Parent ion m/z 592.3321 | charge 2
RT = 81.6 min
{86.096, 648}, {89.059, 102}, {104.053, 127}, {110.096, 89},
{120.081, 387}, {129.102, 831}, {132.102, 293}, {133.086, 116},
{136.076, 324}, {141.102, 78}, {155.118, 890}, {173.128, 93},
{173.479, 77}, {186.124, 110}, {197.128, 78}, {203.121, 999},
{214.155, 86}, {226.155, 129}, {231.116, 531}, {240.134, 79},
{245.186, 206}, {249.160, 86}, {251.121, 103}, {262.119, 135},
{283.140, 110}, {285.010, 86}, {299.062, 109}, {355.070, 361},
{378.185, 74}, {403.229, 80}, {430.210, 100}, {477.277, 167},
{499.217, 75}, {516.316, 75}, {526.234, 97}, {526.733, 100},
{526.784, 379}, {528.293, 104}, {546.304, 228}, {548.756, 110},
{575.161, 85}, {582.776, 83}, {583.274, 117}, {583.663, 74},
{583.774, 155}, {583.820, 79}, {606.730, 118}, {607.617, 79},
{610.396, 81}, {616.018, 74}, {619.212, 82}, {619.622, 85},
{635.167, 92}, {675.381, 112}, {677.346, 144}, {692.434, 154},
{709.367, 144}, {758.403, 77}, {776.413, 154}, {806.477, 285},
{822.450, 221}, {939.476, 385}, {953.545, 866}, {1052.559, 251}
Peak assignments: imm(L/I) (86.096), imm(M) (104.053), imm(F) (120.081), y1+ (132.102), imm(Y) (136.076), int(GK) (186.124), a2+ (203.121), b2+ (231.116), y2+ (245.186), int(FN) (262.119), b3+ (378.185), y8++ (477.277), b9++ (526.784), parent-NH3++ (583.820), b6+ (677.346), y6+ (692.434), b7-H2O+ (758.403), b7+ (776.413), y7+ (806.477), b8+ (939.476), y8+ (953.545), b9+ (1052.559)
Peptide matches:
- VMFNGKVYLL	very high, 99%
Chemical formula: C57H90N12O13S
Calculated monoisotopic mass: 1182.6471 Da
Mass error: +2.1 ppm
Explained intensity: 53%
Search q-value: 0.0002
Order taken from the database: V1-M2, G5-K6

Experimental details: The sample analysed here came from Homo sapiens. Experimental condition: run type: fraction series; strain: SK-N-MC expressing HLA-A*02:01; material: cells; health: Ewing sarcoma; treatment: interferon gamma; dose: 100 IU/mL; time: 24 h; extract: HLA class I peptides (bb7.2 immunoprecipitation); fraction: 1. These peptides were analyzed without prior protease digestion. Data were collected with HCD fragmentation on Orbitrap Fusion.